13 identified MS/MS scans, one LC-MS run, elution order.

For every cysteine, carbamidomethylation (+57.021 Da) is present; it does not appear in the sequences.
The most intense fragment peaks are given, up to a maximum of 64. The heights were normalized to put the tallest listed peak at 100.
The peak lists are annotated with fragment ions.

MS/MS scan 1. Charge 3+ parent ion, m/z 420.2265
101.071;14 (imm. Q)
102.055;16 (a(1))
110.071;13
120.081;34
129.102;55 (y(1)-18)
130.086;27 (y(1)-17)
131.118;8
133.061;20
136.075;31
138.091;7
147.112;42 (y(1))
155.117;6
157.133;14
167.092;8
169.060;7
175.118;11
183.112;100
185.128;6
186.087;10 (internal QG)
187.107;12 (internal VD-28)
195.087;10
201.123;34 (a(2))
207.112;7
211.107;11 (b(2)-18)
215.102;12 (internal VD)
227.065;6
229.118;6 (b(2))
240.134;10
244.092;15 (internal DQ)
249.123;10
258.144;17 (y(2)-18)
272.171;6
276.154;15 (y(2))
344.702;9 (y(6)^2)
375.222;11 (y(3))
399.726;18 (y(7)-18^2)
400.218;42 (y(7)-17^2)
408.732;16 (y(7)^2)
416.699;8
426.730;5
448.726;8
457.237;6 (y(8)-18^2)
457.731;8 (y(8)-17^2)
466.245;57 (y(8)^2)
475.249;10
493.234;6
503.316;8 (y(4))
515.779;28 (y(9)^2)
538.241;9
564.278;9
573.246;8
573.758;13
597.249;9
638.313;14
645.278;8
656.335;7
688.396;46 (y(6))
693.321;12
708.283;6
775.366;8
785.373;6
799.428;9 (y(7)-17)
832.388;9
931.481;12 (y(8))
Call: EVVDQGQKVEK
How sure: 0.99
Alternatives: none close
Modified residues: none
Error: +0.9 ppm
Cleavages seen: 8 of 10
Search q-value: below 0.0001
From protein: Tubulin-specific chaperone A (LOC116307163, A0A6P8J110)

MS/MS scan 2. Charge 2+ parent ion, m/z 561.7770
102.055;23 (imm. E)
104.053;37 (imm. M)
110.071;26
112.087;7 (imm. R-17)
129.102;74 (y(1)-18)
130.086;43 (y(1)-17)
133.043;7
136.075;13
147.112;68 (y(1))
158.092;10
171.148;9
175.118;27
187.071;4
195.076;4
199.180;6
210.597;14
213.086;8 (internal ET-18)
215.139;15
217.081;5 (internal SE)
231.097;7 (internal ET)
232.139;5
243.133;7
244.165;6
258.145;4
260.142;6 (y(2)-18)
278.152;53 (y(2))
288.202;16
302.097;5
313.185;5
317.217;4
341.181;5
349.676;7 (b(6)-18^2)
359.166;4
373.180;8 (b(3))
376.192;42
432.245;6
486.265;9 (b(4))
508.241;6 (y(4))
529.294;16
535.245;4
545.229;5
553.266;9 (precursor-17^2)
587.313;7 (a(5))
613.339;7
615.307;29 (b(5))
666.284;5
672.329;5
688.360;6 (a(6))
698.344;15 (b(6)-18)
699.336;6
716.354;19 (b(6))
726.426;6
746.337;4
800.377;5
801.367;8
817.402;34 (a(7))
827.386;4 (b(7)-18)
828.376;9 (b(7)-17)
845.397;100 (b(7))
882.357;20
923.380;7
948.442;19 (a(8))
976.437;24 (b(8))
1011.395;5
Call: RSEIETEMK
How sure: 0.99
Alternatives: none close
Modified residues: none
Error: +0.7 ppm
Cleavages seen: 6 of 8
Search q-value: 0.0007
From protein: Tropomyosin-1-like (LOC116306804, A0A6P8J419)
Likely interfering peptide: IESEMEGSSR (2+, m/z 562.75): y(1) = 175.118 | b(2) = 243.133 | y(5) = 535.245 | y(6) = 666.284 | y(8) = 882.357 | y(9) = 1011.395

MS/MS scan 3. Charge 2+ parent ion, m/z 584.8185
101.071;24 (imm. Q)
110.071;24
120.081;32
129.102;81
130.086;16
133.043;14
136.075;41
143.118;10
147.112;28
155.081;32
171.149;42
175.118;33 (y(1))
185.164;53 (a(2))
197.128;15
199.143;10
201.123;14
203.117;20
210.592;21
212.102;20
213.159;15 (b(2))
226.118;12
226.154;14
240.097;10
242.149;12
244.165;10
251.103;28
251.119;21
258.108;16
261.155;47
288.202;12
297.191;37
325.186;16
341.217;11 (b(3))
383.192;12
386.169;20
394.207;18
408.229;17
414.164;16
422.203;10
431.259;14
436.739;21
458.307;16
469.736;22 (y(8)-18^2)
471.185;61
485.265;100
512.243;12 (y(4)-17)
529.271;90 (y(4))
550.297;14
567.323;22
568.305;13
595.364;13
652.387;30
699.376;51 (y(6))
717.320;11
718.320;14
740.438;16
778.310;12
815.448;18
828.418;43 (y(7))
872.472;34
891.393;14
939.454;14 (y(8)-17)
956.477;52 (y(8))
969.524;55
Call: VIQEGIPQER
How sure: 0.99
Alternatives: none close
Modified residues: none
Error: -2.0 ppm
Cleavages seen: 5 of 9
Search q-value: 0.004
From protein: Presequence protease, mitochondrial (LOC116298996, A0A6P8I4G8)

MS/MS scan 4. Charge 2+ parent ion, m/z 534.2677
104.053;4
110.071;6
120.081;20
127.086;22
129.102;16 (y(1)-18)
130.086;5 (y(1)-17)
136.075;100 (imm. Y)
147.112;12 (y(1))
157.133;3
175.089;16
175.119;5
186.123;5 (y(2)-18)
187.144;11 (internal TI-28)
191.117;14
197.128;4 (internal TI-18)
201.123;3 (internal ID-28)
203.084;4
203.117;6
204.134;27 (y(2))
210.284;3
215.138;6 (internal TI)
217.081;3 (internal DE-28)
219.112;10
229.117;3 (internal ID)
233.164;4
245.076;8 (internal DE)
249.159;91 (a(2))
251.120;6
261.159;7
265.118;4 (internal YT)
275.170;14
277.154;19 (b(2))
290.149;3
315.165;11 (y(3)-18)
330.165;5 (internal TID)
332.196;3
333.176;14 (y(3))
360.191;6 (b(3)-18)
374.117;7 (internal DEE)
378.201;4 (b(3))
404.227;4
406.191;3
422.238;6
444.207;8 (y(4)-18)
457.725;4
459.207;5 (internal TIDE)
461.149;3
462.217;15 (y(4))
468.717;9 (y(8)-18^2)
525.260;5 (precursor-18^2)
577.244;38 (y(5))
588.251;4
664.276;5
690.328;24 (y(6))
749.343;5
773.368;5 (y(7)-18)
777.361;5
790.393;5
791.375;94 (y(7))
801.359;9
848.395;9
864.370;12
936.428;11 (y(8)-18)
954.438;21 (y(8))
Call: LYTIDEEGK
How sure: 0.99
Alternatives: none close
Modified residues: none
Error: +2.4 ppm
Cleavages seen: 8 of 8
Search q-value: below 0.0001
From protein: Uncharacterized protein LOC116298724 (LOC116298724, A0A6P8IBY6)
Likely interfering peptide: AFALEESGDK (2+, m/z 533.76): b(2) = 219.112 | b(3) = 290.149 | y(4) = 406.191 | y(6) = 664.276 | y(7) = 777.361 | y(8) = 848.395

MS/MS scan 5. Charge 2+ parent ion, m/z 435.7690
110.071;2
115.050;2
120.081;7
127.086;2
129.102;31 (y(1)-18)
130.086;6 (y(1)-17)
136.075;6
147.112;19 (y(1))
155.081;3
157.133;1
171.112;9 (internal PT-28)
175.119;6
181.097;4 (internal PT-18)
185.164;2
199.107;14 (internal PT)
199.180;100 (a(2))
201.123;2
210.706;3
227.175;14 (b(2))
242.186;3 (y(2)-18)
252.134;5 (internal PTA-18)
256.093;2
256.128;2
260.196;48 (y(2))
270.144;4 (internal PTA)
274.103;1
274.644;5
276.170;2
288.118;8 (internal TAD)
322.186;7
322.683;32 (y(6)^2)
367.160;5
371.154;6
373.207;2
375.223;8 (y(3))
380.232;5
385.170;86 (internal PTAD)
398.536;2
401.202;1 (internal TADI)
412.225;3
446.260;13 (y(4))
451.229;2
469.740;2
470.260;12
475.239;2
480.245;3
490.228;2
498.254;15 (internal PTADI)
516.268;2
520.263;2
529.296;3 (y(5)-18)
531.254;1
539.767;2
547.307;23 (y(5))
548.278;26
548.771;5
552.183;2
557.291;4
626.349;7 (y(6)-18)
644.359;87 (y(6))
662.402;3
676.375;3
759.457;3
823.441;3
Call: LIPTADIK
How sure: 0.99
Alternatives: none close
Modified residues: none
Error: +1.4 ppm
Cleavages seen: 6 of 7
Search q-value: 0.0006
From protein: heme oxygenase (biliverdin-producing) (LOC116298139, A0A6P8I4I4)
Likely interfering peptide: GGPGTDFKPEFR (3+, m/z 436.55): b(2) = 115.050 | y(1) = 175.119 | y(2) = 322.186 | y(3) = 451.229 | y(4) = 548.278 | y(5) = 676.375 | y(6) = 823.441

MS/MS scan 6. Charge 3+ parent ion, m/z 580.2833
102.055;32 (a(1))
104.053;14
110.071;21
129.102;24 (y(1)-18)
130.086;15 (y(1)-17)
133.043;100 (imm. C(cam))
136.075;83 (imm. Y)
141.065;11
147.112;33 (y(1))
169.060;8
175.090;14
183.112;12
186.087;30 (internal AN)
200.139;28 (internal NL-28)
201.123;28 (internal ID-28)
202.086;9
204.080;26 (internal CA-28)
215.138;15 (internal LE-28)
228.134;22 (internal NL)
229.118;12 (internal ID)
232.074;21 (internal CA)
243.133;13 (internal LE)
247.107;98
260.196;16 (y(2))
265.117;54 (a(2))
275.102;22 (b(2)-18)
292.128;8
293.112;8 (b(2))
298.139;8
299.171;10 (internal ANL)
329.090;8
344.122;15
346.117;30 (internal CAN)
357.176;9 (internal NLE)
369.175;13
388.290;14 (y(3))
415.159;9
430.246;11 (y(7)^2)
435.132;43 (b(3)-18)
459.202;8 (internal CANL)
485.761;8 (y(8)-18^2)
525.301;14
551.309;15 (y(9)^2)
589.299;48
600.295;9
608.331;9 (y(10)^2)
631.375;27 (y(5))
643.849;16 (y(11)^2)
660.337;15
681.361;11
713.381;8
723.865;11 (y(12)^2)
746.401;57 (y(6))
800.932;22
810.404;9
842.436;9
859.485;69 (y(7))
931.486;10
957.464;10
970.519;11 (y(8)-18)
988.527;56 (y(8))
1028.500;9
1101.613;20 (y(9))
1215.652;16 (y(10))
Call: EYCANLEIDNEKLK
How sure: 0.99
Alternatives: none close
Modified residues: only the fixed ones
Error: +2.1 ppm
Cleavages seen: 11 of 13
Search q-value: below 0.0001
From protein: GRIP and coiled-coil domain-containing protein 2-like (LOC116301995, A0A6P8IJG5)

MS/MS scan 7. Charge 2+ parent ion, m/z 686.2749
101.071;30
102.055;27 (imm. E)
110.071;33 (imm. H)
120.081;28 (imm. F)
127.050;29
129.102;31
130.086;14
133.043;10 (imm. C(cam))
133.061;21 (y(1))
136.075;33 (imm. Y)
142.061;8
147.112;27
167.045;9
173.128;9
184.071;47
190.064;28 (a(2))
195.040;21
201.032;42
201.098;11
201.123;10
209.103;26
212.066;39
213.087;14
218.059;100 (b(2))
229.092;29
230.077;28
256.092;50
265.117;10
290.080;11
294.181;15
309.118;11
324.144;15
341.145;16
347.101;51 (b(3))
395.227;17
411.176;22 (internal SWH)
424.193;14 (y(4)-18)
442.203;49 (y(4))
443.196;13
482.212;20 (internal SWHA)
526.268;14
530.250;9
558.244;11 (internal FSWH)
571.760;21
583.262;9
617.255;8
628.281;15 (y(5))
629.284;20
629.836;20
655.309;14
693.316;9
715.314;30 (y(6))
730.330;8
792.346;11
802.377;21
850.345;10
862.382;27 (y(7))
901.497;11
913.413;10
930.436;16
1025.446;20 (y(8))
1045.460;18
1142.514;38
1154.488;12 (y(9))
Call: GCEYFSWHATN
How sure: 0.99
Alternatives: none close
Modified residues: only the fixed ones
Error: +0.2 ppm
Cleavages seen: 7 of 10
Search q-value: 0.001
From protein: Pyruvate dehydrogenase E1 component subunit alpha (LOC116294308, A0A6P8HRK4)

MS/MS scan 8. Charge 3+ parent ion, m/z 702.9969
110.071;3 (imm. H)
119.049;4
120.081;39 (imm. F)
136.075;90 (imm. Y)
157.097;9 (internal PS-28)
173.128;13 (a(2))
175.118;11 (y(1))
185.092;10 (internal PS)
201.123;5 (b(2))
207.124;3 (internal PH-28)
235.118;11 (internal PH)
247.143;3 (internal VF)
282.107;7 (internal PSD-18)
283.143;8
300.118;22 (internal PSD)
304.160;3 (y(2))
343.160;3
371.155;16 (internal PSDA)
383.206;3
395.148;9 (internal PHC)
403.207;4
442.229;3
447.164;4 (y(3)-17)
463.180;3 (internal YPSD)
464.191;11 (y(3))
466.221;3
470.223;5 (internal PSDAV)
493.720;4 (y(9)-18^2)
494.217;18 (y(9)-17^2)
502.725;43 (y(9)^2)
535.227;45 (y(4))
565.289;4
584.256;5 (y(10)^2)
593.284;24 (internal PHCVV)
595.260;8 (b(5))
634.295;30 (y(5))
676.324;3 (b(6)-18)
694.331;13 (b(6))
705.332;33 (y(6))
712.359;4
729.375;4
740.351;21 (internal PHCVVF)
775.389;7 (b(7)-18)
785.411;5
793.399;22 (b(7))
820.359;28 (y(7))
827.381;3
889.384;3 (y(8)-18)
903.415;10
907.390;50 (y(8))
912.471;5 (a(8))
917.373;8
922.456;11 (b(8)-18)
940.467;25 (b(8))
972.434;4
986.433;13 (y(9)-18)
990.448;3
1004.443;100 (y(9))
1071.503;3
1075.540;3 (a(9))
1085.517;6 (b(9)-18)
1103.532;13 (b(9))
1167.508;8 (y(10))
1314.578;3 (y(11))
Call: SIPHCVVFYPSDAVACER
How sure: 0.99
Alternatives: none close
Modified residues: only the fixed ones
Error: +1.2 ppm
Cleavages seen: 14 of 17
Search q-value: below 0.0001
From protein: transketolase (LOC116305455, A0A6P8IW28)

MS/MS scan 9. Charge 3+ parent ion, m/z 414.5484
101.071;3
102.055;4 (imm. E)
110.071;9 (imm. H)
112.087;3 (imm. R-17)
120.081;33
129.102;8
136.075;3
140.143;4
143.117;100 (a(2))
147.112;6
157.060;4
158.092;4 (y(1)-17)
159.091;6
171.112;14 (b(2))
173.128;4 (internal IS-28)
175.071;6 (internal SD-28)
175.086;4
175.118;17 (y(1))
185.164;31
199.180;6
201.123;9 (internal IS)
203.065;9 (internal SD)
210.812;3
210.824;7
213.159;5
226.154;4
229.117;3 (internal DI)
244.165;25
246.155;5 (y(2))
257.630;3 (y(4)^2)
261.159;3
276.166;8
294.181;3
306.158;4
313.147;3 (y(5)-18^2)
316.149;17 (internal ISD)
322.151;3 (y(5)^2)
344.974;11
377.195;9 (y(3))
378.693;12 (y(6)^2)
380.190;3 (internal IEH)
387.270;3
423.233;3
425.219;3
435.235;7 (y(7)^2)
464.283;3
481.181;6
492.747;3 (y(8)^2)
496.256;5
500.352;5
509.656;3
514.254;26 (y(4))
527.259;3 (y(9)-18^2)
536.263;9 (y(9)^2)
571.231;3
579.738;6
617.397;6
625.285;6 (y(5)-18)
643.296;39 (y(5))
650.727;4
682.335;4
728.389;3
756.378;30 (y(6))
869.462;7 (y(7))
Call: GISDIIEHMAR
How sure: 0.99
Alternatives: none close
Modified residues: none
Error: -0.0 ppm
Cleavages seen: 9 of 10
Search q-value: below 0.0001
From protein: AP-3 complex subunit beta (LOC116301072, A0A6P8IGS1)

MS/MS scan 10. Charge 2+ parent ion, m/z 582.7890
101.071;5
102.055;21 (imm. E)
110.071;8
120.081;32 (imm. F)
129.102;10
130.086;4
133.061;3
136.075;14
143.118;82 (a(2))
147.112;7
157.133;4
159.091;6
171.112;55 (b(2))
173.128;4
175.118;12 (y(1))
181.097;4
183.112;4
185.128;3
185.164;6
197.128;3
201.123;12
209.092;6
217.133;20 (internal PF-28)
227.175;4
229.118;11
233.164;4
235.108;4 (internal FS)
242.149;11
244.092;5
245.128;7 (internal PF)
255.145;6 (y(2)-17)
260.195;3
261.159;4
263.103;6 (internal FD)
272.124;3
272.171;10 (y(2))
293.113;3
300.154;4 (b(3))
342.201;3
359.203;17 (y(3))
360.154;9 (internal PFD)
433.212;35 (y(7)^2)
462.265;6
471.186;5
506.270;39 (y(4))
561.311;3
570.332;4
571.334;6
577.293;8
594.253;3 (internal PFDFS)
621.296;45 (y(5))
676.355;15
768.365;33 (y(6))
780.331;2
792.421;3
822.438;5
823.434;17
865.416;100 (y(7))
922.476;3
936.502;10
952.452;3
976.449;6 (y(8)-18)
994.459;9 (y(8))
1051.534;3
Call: GLEPFDFSPR
How sure: 0.99
Alternatives: none close
Modified residues: none
Error: +2.0 ppm
Cleavages seen: 8 of 9
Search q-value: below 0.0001
From protein: UPF0587 protein v1g245604-like (LOC116302787, A0A6P8INC1)

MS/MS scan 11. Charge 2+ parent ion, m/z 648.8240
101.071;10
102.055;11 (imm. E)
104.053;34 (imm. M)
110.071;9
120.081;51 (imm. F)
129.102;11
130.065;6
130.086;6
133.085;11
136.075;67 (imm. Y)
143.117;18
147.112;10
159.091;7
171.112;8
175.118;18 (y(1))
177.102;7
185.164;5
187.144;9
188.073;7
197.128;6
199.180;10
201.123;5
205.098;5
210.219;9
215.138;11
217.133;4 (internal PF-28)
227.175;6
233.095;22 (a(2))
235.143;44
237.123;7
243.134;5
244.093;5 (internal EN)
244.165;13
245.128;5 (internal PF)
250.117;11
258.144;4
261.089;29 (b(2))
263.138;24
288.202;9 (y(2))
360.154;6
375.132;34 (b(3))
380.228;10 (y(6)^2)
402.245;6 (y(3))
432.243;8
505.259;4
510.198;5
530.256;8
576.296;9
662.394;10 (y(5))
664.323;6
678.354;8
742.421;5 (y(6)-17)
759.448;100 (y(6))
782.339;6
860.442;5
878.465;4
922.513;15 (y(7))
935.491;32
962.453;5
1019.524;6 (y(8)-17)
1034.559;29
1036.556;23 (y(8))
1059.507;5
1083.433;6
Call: MENYPFLNLR
How sure: 0.99
Alternatives: none close
Modified residues: none
Error: +0.2 ppm
Cleavages seen: 7 of 9
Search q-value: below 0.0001
From protein: Transient receptor potential cation channel subfamily A member 1-like (LOC116295203, A0A6P8HTR2)

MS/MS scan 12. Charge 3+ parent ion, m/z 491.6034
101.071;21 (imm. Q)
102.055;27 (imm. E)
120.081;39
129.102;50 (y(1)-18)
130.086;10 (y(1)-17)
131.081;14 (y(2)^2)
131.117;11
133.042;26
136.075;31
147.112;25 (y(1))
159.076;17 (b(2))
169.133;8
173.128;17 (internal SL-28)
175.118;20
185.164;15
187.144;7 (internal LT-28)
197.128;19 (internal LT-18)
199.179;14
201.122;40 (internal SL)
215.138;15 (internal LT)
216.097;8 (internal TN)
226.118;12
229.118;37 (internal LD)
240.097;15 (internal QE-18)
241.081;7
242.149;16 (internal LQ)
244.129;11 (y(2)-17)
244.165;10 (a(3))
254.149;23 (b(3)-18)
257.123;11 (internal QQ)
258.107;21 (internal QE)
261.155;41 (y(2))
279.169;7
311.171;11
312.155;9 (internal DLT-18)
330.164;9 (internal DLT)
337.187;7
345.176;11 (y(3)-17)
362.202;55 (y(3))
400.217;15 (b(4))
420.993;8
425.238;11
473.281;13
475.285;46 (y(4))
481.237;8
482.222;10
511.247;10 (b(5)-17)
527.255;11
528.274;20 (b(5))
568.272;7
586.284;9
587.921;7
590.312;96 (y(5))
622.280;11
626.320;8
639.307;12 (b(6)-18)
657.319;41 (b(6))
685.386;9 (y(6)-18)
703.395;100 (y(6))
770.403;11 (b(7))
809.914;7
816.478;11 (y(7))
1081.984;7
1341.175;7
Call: ASLQQEILDLTNK
How sure: 0.99
Alternatives: none close
Modified residues: none
Error: +0.1 ppm
Cleavages seen: 10 of 12
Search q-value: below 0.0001
From protein: Major antigen-like (LOC116302485, A0A6P8ILG1)

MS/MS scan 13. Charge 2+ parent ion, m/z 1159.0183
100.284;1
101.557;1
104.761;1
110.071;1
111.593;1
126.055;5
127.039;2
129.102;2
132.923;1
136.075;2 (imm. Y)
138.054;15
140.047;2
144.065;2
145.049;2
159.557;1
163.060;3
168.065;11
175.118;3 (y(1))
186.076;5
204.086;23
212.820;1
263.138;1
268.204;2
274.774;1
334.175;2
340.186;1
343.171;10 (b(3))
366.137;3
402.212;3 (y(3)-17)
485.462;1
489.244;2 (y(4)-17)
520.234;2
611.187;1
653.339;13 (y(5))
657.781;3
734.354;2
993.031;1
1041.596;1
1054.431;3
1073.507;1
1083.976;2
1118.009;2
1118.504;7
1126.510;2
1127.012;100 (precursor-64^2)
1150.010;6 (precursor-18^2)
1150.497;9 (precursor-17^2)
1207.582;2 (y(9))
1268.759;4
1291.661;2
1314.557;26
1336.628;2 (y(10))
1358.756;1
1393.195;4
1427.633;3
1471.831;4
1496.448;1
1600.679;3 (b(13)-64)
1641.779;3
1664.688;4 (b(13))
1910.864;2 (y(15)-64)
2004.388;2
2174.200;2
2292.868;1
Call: RADQAM[+15.9949]YEELYYDFSPFR
How sure: 0.90
Alternatives: none close
Modified residues: oxidation on M6
Error: +2.7 ppm
Cleavages seen: 5 of 17
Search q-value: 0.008
From protein: DELTA-actitoxin-Afr1c (A0A515MEN7)

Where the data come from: The sample was taken from Actinia fragacea. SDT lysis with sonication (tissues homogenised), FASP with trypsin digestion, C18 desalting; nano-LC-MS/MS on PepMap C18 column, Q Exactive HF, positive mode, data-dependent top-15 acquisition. Sample conditions: material: nematocysts; extract: SDT buffer protein extract, trypsin digest. Proteolysis was carried out with trypsin. The data come from Q Exactive HF.